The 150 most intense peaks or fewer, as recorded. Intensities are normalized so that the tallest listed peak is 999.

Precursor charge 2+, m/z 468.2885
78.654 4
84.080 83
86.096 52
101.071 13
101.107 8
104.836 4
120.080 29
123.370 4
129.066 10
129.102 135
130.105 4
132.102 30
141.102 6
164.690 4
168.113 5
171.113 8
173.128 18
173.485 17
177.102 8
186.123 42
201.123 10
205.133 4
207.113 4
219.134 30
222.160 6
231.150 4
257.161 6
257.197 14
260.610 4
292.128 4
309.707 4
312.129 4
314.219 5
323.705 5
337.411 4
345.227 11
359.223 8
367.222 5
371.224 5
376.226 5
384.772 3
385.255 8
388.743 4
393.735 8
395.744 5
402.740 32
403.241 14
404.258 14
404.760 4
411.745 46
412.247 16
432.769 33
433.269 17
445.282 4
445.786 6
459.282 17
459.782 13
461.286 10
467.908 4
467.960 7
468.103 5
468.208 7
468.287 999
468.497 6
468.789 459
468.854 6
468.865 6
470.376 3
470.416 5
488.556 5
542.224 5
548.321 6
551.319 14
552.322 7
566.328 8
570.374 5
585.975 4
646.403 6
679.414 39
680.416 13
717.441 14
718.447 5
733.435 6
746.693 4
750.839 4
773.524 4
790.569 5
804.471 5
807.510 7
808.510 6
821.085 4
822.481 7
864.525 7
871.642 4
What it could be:
1) AGKKKGFSL - almost certain
Modifications: none
Formula: C43H74N12O11
Theoretical neutral mass: 934.5600 Da
Error: +2.6 ppm
Organism: Homo sapiens
Neutral mass: 934.562 Da
Order not shown by the fragments: K5-G6
Ion assignments: imm(K-NH3) at 84.080; imm(L/I) at 86.096; a2 at 101.071; imm(K) at 101.107; imm(F) at 120.080; b2 at 129.066; y1 at 132.102; internal-GK at 186.123; y2-H2O at 201.123; y2 at 219.134; b3 at 257.161; internal-KK at 257.197; internal-GFS at 292.128; internal-GKK at 314.219; b7++ at 359.223; b4 at 385.255; b8-H2O++ at 393.735; y7-NH3++ at 395.744; b8++ at 402.740; b8++ M+1 at 403.241; y7++ at 404.258; y7++ M+1 at 404.760; y8++ at 432.769; y8++ M+1 at 433.269; parent-H2O++ at 459.282; parent-H2O++ M+1 at 459.782; internal-KKGF at 461.286; parent++ at 468.287; parent++ M+1 at 468.789; y5 at 551.319; y5 M+1 at 552.322; b6 at 570.374; y6 at 679.414; y6 M+1 at 680.416; b7 at 717.441; b7 M+1 at 718.447; b8 at 804.471; y7 at 807.510; y7 M+1 at 808.510; y8 at 864.525

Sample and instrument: Sampled organism(s): Homo sapiens. Conditions of this sample: run type: fraction series; strain: SK-N-MC expressing HLA-A*02:01; material: cells; health: Ewing sarcoma; treatment: interferon gamma; dose: 100 IU/mL; time: 24 h; extract: HLA class I peptides (bb7.2 immunoprecipitation); fraction: 6. The experiment did not involve protease digestion of the sample. Setup: Orbitrap Fusion, HCD.